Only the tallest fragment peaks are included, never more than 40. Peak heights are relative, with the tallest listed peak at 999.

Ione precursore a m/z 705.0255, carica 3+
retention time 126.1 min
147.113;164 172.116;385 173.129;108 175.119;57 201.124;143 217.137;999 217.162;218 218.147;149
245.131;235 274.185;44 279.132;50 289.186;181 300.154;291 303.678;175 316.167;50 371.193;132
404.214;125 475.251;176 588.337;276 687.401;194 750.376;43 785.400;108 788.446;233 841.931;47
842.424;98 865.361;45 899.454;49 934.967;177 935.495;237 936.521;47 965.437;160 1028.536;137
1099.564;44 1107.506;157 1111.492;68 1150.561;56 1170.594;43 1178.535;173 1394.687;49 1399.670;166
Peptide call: MLADLAVNDAAAFTVLADAAK, carrying a sodium ion in place of a proton (+21.982 Da) at an undetermined site (prob. 90%)
Protein match: Large ribosomal subunit protein bL20 (rplT, Q8DV20); Position in protein: 94-114; Organism: Streptococcus mutans
What each peak is: 217.137 -> a2, 300.154 -> internal-LAD, 588.337 -> y6, 245.131 -> b2, 788.446 -> y8, 687.401 -> y7, 289.186 -> y3, 934.967 -> y19^2+, 475.251 -> y5, 1178.535 -> b12, 1399.670 -> y14, 147.113 -> y1, 965.437 -> b9, 1107.506 -> b11, 218.147 -> y2, 201.124 -> y2-NH3, 371.193 -> internal-ADLA, 404.214 -> y4, 785.400 -> y16^2+, 316.167 -> b3, 899.454 -> y18^2+, 841.931 -> y17^2+

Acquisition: The sample was taken from Streptococcus mutans serotype C. Sample details: material: cytoplasmic membrane; medium: Terleckyj defined medium; genotype: wild type. Cleavage enzyme: trypsin. Spectra from Q Exactive HF.